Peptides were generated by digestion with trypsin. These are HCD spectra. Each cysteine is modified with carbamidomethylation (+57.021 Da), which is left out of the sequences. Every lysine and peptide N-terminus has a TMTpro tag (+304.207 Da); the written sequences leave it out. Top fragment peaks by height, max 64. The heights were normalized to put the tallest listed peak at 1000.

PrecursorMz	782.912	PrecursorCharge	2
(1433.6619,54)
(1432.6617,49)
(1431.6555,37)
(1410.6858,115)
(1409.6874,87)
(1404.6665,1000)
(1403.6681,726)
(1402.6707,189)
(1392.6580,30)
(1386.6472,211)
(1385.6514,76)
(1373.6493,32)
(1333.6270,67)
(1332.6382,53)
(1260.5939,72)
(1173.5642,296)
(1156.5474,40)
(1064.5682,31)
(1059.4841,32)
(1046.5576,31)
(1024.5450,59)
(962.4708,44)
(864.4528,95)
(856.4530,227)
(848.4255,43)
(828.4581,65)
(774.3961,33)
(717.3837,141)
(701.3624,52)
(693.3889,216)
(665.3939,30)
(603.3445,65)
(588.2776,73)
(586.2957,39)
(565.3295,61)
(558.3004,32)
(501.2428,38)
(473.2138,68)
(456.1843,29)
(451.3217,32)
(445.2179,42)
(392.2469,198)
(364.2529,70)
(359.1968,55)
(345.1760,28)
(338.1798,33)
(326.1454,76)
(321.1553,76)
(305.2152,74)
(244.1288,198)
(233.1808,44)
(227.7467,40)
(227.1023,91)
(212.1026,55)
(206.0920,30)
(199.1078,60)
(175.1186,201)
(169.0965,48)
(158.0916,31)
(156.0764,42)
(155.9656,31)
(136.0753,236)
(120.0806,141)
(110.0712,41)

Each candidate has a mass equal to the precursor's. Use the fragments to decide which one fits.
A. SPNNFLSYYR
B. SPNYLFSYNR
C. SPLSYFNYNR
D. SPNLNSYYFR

Option A. The b and y ions that match come to 13 for A, 5 for B, 3 for C and 5 for D.

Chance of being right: 99%
What each peak is:
- 120.08: immonium F
- 136.08: immonium Y
- 158.09: y1-NH3
- 175.12: y1
- 305.22: cleaved tag
- 321.16: y2-NH3
- 326.15: internal-PNN
- 338.18: y2
- 364.25: a1
- 392.25: b1
- 473.21: internal-PNNF
- 501.24: y3
- 586.30: internal-PNNFL
- 588.28: y4
- 603.34: b3
- 701.36: y5
- 717.38: b4
- 774.40: parent-NH3++
- 848.43: y6
- 864.45: b5
- 962.47: y7
- 1046.56: b7-H2O
- 1059.48: y8-NH3
- 1064.57: b7
- 1156.55: y9-NH3
- 1173.56: y9